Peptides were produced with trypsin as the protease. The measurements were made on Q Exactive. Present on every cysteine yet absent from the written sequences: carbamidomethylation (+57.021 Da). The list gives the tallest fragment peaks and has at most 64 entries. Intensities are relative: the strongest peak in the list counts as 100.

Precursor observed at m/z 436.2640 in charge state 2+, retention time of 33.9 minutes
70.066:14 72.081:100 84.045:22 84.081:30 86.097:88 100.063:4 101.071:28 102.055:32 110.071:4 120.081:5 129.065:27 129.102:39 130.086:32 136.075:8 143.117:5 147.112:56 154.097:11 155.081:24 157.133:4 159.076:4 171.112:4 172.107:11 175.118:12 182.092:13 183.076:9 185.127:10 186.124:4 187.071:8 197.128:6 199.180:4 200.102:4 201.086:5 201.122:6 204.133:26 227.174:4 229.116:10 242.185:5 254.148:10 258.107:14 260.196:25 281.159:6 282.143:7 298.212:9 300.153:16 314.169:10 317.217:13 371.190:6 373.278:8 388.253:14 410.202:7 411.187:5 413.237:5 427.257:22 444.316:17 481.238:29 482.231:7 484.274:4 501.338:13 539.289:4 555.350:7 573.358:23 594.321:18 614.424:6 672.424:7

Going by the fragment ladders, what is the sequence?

The precursor at m/z 436.2640, charge 2+, has a neutral mass of 870.513 Da.

In the y series, reading runs from the C-terminus and begins at water plus a proton (19.018):
y1 147.112: +128.094 = K
y2 204.133: +57.021 = G
y3 317.217: +113.084 = L/I
y4 388.253: +71.036 = A
y5 501.338: +113.085 = L/I
y6 614.424: +113.086 = L/I
What is left from the last y ion to MH+: 257.10 = a gap, perhaps A + W, or C(+57.02) + P, or E + Q

b ions in order from the N-terminus, measured from a proton (1.007):
b 129.065: +128.058 = a gap, perhaps Q, or A + G
b 258.107: +129.042 = E
b 371.190: +113.083 = L/I
b 484.274: +113.084 = L/I

What the steps support is {128.058}ELLALGK; they leave the rest open. Read L as L or I.

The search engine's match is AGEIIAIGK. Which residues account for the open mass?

Gap 128.058 -> AG (128.059)
Calculated mass 870.517 Da; observed 870.513 Da.

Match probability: 0.98
Ions assigned: 86.097 is imm. L/I | 147.112 is y1 | 129.102 is y1-H2O | 102.055 is imm. E | 130.086 is y1-NH3 | 84.081 is imm. K-NH3 | 101.071 is a2 | 129.065 is b2 | 204.133 is y2 | 427.257 is precursor-H2O 2+ | 84.045 is imm. E-H2O | 300.153 is GEI internal | 388.253 is y4 | 258.107 is b3 | 501.338 is y5 | 317.217 is y3 | 298.212 is IIA internal | 282.143 is GEI-H2O internal | 371.190 is b4 | 614.424 is y6 | 413.237 is GEII internal | 186.124 is y2-H2O | 484.274 is b5
Probable second peptide in the scan: QAVEALLK, 2+, precursor 436.27. Ions: 200.102 is b2 | 260.196 is y2 | 373.278 is y3 | 444.316 is y4 | 573.358 is y5 | 672.424 is y6